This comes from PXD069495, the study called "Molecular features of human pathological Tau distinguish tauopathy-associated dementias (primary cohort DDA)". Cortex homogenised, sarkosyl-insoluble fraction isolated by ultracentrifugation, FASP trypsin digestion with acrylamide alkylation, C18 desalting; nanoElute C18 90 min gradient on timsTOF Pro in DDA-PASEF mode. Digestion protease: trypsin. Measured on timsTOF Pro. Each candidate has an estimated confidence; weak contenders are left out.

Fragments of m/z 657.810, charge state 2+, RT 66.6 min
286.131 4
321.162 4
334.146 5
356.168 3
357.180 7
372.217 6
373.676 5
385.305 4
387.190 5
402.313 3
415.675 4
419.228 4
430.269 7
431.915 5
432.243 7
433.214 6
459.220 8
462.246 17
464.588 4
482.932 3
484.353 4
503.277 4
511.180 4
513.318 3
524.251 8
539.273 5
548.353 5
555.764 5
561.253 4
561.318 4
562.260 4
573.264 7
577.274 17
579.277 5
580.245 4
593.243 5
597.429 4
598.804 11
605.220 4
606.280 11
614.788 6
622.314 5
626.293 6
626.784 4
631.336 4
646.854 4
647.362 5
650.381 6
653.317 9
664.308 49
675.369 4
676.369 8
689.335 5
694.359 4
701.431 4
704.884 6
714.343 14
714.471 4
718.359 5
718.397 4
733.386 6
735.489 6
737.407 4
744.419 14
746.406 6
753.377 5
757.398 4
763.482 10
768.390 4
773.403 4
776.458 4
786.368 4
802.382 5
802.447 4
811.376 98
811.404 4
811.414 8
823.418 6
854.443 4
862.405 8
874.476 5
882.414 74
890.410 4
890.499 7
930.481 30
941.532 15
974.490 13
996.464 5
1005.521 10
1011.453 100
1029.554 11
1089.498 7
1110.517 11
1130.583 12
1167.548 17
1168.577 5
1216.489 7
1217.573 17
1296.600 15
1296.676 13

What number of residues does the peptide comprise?
The peptide is 11 residues long.

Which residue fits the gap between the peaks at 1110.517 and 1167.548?
The observed gap, 57.031, agrees with the residue mass of glycine (G), 57.021.

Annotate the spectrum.
| m/z | ion |
|---|---|
| 462.25 | y3 +C(pam)LR |
| 577.27 | y4 +D |
| 664.31 | y5 +S |
| 811.38 | y6 +F |
| 882.41 | y7 +A |
| 1011.45 | y8 +E |
| 1110.52 | y9 +V |
| 555.76 | y9++ |
| 1167.55 | y10 +G |
| 433.21 | b4 |

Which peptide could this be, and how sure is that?
FGVEAFSDC(pam)LR
Probability correct: 99%

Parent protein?
D-beta-hydroxybutyrate dehydrogenase, mitochondrial (BDH1, Q02338), residues 213 to 223.

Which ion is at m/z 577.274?
m/z 577.274 represents y4, namely the last 4 residues (DCLR), charge 1+.

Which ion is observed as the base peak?
mz=1011.453; ion=y8; description=the last 8 residues (EAFSDCLR), charge 1+

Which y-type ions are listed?
y3, y4, y5, y6, y7, y8, y9 and y10.